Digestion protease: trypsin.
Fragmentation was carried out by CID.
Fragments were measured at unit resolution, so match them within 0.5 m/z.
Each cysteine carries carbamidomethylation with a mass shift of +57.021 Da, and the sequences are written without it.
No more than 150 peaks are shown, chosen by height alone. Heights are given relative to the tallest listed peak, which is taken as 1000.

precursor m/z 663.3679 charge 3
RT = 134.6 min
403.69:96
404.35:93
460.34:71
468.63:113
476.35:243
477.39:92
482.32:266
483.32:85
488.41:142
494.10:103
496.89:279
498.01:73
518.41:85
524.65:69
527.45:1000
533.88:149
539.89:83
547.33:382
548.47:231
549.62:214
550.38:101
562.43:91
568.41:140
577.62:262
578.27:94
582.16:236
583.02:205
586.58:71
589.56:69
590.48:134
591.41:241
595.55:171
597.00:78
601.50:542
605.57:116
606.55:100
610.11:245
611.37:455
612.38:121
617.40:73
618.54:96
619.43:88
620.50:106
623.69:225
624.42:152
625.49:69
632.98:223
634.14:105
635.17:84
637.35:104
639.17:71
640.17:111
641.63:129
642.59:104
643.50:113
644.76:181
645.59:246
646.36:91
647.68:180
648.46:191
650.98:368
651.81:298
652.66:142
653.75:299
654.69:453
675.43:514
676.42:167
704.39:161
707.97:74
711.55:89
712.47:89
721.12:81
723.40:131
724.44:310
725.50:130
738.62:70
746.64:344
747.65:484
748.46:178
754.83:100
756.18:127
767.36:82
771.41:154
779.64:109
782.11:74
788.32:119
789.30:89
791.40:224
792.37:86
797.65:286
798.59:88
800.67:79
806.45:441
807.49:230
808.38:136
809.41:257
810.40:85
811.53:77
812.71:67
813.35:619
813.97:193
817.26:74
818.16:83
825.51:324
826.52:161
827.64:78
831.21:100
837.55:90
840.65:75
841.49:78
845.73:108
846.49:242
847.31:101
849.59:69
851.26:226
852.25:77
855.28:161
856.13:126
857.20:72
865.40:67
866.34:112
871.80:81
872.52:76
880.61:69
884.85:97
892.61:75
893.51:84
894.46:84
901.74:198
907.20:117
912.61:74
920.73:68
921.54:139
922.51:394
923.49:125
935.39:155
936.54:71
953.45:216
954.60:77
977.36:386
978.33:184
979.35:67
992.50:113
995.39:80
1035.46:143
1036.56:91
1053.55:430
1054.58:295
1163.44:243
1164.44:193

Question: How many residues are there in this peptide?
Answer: Residue count: 18.

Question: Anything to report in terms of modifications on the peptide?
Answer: Negative.

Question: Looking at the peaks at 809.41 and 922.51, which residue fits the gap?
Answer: A difference of 113.10 is observed; it matches leucine or isoleucine (L/I), residue mass 113.08.

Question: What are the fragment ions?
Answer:
ion	m/z
y4	482.32
y5	611.37
y6	724.44
y7	825.51
y8	953.45
y9++	533.88
y10++	590.48
y14++	797.65
y16++	901.74
y16+++	601.50
b8	809.41
b9	922.51
b10++	518.41
b12++	632.98
b8-H2O	791.40
y4 13C	483.32
y5 13C	612.38
y6 13C	725.50
b8-H2O 13C	792.37
b8 13C	810.40
y7 13C	826.52
b9 13C	923.49
y8 13C	954.60

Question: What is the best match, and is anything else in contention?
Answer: SVAHVESVILQTLEGHLR
Confidence in the match: firm

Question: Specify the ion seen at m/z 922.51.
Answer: m/z: 922.51 | Ion: b9 | Description: the first 9 residues (SVAHVESVI), charge 1+

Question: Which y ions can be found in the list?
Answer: y4, y5, y6, y7, y8, y9, y10, y14 and y16.